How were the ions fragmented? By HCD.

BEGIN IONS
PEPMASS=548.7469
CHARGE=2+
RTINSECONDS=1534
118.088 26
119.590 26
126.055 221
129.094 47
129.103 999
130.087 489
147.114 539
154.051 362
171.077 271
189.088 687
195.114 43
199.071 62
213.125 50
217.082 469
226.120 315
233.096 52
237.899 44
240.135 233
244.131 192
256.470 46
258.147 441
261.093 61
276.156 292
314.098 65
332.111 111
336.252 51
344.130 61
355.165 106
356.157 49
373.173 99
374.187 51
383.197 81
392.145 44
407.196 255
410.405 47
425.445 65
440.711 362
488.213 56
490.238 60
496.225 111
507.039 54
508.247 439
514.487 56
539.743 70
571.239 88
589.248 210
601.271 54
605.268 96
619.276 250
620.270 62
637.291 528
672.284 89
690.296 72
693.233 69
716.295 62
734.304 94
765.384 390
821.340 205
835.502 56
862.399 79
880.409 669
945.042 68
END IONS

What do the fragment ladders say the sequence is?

The precursor's neutral mass is 1095.479 Da, given m/z 548.7469 and charge 2+.

y fragments, read from the C-terminus, starting with one water and one proton (19.018):
y1 147.114: +128.096 = K
y2 276.156: +129.042 = E
y3 407.196: +131.040 = M
y4 508.247: +101.051 = T
y5 637.291: +129.044 = E
y6 765.384: +128.093 = K
y7 880.409: +115.025 = D
From the final y ion to the whole peptide (MH+): 216.08 = a gap that fits D + T, or E + S (order open)

b-ion ladder, read starting at the N-terminus, from a single proton (1.007):
b2 217.082: +216.075 = a gap that fits D + T, or E + S (order open)
b3 332.111: +115.029 = D
b5 589.248: +257.137 = a gap that fits E + K, or R + T (order open)
b6 690.296: +101.048 = T
b7 821.340: +131.044 = M
The last b ion falls 257.14 short of MH+ minus water, which corresponds to a gap that fits A + W, or E + K, or R + T (order open)

Sequence with mass gaps: <gap 216.075>DKETMEK.

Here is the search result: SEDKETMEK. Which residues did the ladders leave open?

216.075: SE, 216.075 by calculation
The peptide's calculated mass is 1095.475 Da.

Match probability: 99%
Annotation: {"y1-18": 129.103, "a2": 189.088, "y7": 880.409, "y1": 147.114, "y5": 637.291, "y1-17": 130.087, "b2": 217.082, "y2-18": 258.147, "y4": 508.247, "y6": 765.384, "y7^2": 440.711, "y2": 276.156, "y3": 407.196, "y5-18": 619.276, "b5": 589.248, "b7": 821.340, "int(DK)": 244.131, "b3": 332.111, "y8-18^2": 496.225, "int(EDK-18)": 355.165, "int(EDK)": 373.173, "b6-18": 672.284, "b5-18": 571.239, "y6^2": 383.197, "y7-18": 862.399, "b6": 690.296, "p-18^2": 539.743, "b3-18": 314.098, "b2-18": 199.071, "y5-17": 620.270, "int(ME)": 261.093, "y4-18": 490.238, "int(TM)": 233.096, "y6-18^2": 374.187}